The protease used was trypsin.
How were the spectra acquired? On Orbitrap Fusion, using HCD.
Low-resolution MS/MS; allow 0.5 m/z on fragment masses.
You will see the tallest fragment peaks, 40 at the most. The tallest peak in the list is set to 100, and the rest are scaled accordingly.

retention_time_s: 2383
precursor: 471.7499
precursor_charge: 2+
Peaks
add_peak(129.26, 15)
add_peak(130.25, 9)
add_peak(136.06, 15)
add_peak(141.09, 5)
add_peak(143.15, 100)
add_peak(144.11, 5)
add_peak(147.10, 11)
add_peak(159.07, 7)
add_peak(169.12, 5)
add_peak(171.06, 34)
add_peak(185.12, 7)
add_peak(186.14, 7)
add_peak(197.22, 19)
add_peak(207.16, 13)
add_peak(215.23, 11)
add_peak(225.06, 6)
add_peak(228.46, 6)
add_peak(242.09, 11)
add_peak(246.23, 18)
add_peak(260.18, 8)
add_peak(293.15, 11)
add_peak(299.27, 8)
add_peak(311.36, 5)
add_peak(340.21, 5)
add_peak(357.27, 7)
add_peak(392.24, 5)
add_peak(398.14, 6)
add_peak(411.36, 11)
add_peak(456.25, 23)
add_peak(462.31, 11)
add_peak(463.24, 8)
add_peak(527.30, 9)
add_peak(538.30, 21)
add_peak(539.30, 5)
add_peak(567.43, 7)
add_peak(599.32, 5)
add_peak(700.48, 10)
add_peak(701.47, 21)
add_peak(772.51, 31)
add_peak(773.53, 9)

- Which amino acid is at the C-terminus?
  Lysine (K)

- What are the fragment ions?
  y1 +K = 147.10, y2 +V = 246.23, y4 +YE = 538.30, y5 +Y = 701.47, y6 +A = 772.51, b2 +GL = 171.06, b3 +A = 242.09, y1-H2O = 129.26, y3-H2O = 357.27, a2 = 143.15, immonium Y = 136.06, y4 iso1 = 539.30, y6 iso1 = 773.53

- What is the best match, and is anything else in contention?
  GLAYYEVK
P(correct): 99%
Close rivals: none in contention